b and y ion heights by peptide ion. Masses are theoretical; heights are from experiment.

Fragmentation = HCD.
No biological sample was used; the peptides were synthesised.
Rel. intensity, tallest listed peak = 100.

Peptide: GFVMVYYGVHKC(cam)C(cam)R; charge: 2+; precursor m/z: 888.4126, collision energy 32
175.119[9] y1
205.097[26] b2
304.166[88] b3
435.206[32] b4
495.180[9] y3
534.274[11] b5
621.779[31] y9^2
623.275[14] y4
671.313[8] y10^2
736.833[31] y11^2
760.334[46] y5
916.424[69] y7
1079.487[62] y8
1242.551[100] y9
1341.619[40] y10
1472.660[11] y11

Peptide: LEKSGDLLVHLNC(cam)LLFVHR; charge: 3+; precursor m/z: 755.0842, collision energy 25
175.119[15] y1
243.134[20] b2
258.145[7] b5^2
312.178[10] y2
371.229[5] b3
458.261[8] b4
546.806[16] b10^2
558.315[13] y4
603.348[13] b11^2
630.309[7] b6
654.853[20] y10^2
660.370[5] b12^2
671.399[5] y5
704.388[10] y11^2
740.385[11] b13^2
743.393[21] b7
760.930[10] y12^2
817.472[20] y13^2
853.469[7] b15^2
874.985[7] y14^2
903.496[26] y15^2
944.513[7] y7
947.012[100] y16^2
1011.059[54] y17^2
1045.067[7] b18^2
1058.556[23] y8
1171.641[10] y9
1308.699[8] y10

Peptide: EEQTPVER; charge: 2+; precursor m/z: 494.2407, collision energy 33
175.119[12] y1
250.645[11] y4^2
259.092[6] b2
304.162[10] y2
387.151[4] b3
403.230[6] y3
500.283[100] y4
601.330[32] y5
729.389[27] y6
858.432[2] y7

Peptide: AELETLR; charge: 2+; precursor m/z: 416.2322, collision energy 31
175.119[20] y1
201.087[44] b2
288.203[6] y2
314.171[2] b3
316.192[1] y5^2
389.251[35] y3
518.293[50] y4
631.377[100] y5
760.420[9] y6

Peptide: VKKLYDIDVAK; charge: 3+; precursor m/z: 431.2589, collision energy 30
147.113[91] y1
218.150[77] y2
228.171[11] b2
235.178[3] b4^2
273.168[6] y5^2
316.710[5] b5^2
317.218[56] y3
356.266[4] b3
374.224[34] b6^2
412.213[3] y7^2
430.766[5] b7^2
432.245[99] y4
469.350[9] b4
488.279[45] b8^2
532.803[44] y9^2
537.813[5] b9^2
545.329[46] y5
573.332[2] b10^2
596.850[100] y10^2
632.413[7] b5
660.356[42] y6
747.440[22] b6
823.420[29] y7
860.524[4] b7
936.504[36] y8
975.551[22] b8
1064.599[13] y9
1074.619[3] b9

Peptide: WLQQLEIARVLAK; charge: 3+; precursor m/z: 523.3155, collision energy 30
147.113[15] y1
218.150[13] y2
300.171[20] b2
329.224[2] y6^2
331.234[3] y3
385.766[8] y7^2
428.229[4] b3
430.302[2] y4
450.287[6] y8^2
506.829[13] y9^2
569.822[2] b9^2
570.859[31] y10^2
586.404[2] y5
619.356[2] b10^2
634.888[100] y11^2
657.441[8] y6
691.430[85] y12^2
770.525[9] y7
899.567[10] y8
1012.651[10] y9
1140.710[3] y10

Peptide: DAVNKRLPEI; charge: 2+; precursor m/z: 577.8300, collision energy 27
132.102[24] y1
187.071[38] b2
261.145[2] y2
286.140[23] b3
358.197[45] y3
399.235[4] b7^2
400.183[5] b4
435.264[34] y7^2
447.761[7] b8^2
471.281[11] y4
484.798[63] y8^2
512.283[74] b9^2
520.317[100] y9^2
627.382[26] y5
684.379[16] b6
755.477[21] y6
797.463[37] b7
869.520[52] y7
968.589[9] y8

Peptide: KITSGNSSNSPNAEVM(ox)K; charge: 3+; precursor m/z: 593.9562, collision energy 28
147.113[7] y1
242.186[6] b2
294.148[11] y2
343.234[9] b3
344.685[5] b7^2
393.217[9] y3
402.700[83] y7^2
430.266[4] b4
445.222[4] b9^2
446.216[17] y8^2
487.287[3] b5
488.738[36] b10^2
522.259[13] y4
593.296[21] y5
594.286[16] b12^2
601.330[10] b6
629.805[3] b13^2
688.362[13] b7
707.339[21] y6
775.394[19] b8
804.392[100] y7
817.378[3] b16^2
889.437[28] b9
891.424[20] y8
976.469[25] b10
1005.467[14] y9
1092.499[1] y10

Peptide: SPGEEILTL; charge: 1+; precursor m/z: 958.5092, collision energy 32
185.092[9] b2
233.150[9] y2
242.114[10] b3
371.156[32] b4
500.199[100] b5
613.283[87] b6
726.367[29] b7
827.415[10] b8
871.477[4] y8

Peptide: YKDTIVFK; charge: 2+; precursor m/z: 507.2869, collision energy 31
147.113[36] y1
292.166[17] b2
294.181[38] y2
393.250[16] y3
407.193[8] b3
425.755[39] y7^2
506.334[4] y4
508.240[1] b4
607.381[14] y5
621.324[5] b5
720.393[8] b6
722.408[100] y6
850.503[20] y7
867.461[3] b7

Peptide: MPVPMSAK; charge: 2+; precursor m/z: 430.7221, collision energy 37
147.113[16] y1
218.150[9] y2
229.101[24] b2
267.141[6] y5^2
305.182[40] y3
328.169[14] b3
436.222[13] y4
533.275[100] y5
632.344[8] y6
729.396[7] y7

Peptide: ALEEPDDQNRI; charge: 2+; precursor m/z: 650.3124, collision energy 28
185.128[31] b2
288.203[1] y2
314.171[18] b3
402.246[3] y3
429.209[35] y7^2
443.214[10] b4
493.731[2] y8^2
530.305[6] y4
558.252[2] y9^2
614.794[1] y10^2
645.331[7] y5
760.358[5] y6
857.411[100] y7
986.454[21] y8
1115.496[23] y9